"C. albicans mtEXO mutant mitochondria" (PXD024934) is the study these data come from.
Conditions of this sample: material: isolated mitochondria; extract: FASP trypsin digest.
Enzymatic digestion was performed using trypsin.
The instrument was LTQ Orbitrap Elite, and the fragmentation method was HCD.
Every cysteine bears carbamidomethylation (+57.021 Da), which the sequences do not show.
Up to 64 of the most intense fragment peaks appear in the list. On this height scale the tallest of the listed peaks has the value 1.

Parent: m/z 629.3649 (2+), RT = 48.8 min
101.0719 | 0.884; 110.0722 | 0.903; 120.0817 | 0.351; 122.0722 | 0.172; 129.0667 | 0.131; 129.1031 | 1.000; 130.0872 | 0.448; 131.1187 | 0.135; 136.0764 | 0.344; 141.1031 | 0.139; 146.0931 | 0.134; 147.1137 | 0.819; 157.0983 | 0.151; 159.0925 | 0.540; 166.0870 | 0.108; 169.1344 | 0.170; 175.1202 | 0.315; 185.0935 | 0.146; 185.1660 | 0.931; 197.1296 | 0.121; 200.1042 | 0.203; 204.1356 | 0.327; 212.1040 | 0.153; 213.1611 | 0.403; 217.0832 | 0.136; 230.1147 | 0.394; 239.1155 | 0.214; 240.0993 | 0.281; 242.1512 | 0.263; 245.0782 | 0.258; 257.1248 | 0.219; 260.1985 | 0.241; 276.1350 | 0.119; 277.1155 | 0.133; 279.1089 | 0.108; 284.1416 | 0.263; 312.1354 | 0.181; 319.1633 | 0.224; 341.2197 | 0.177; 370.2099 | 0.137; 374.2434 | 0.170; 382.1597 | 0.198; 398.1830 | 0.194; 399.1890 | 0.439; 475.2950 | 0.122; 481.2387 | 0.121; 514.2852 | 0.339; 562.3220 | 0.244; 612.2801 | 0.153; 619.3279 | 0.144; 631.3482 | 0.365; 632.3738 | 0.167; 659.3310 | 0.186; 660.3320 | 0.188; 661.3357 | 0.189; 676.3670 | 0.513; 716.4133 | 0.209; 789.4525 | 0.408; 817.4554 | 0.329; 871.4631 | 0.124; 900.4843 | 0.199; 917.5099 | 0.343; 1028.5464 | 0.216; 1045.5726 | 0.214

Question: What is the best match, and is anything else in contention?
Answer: VLQQINSTNLK [secure]

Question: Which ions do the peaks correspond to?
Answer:
mz,ion
101.0719,Imm-Q
129.1031,y1-H2O
130.0872,y1-NH3
147.1137,y1
185.1660,a2
213.1611,b2
260.1985,y2
341.2197,b3
370.2099,internal LQQ
374.2434,y3
475.2950,y4
514.2852,y9-H2O^2
562.3220,y5
676.3670,y6
789.4525,y7
900.4843,y8-NH3
917.5099,y8
1028.5464,y9-NH3
1045.5726,y9

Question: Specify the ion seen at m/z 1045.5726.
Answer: Assignment for m/z 1045.5726: y9, i.e. the last 9 residues (QQINSTNLK), charge 1+.

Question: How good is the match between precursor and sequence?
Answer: Computed m/z 629.3617, giving +5.1 ppm error.